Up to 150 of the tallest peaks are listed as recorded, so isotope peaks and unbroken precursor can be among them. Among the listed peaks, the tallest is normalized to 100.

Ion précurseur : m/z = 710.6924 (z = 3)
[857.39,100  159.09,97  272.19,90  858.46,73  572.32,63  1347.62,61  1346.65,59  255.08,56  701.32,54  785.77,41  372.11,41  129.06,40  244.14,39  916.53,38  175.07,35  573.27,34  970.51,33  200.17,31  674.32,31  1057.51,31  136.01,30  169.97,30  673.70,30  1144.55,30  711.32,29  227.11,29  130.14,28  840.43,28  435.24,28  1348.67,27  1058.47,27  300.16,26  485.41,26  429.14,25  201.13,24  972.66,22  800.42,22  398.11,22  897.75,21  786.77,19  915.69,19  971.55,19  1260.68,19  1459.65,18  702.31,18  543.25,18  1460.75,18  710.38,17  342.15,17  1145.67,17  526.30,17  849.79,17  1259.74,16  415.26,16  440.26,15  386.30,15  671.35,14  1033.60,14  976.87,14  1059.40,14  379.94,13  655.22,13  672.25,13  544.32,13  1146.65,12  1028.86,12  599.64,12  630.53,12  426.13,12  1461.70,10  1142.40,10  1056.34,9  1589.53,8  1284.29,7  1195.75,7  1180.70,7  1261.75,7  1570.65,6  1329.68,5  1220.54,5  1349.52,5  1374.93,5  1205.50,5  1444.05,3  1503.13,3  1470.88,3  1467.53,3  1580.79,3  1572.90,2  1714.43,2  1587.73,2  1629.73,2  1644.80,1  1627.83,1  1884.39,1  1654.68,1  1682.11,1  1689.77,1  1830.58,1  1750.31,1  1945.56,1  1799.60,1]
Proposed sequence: WLDQQISDSSLGVEHFLR
Assignment confidence: 99%
Theoretical neutral mass: 2129.0542 Da
Mass error: +0.6 ppm
Explained intensity: 47%
Species: Xenopus laevis
Peaks accounted for: 159.09 (imm. W), 175.07 (y1), 272.19 (a2), 300.16 (b2), 415.26 (b3), 429.14 (y7 2+), 435.24 (y3), 543.25 (b4), 572.32 (y4), 630.53 (y11 2+), 671.35 (b5), 674.32 (y12 2+), 701.32 (y5), 702.31 (y5 isotope), 800.42 (y6), 840.43 (y7-NH3), 857.39 (y7), 970.51 (y8), 971.55 (y8 isotope), 972.66 (y17 2+), 1057.51 (y9), 1144.55 (y10), 1145.67 (y10 isotope), 1259.74 (y11), 1329.68 (y12-NH3), 1346.65 (y12), 1347.62 (y12 isotope), 1459.65 (y13), 1460.75 (y13 isotope), 1570.65 (y14-NH3), 1587.73 (y14)

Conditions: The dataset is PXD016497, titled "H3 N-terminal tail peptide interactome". The sample was obtained from Xenopus laevis. The protease here was trypsin. Spectra were acquired by HCD fragmentation; the instrument was Orbitrap Fusion. Fragment m/z values are accurate only to about 0.5.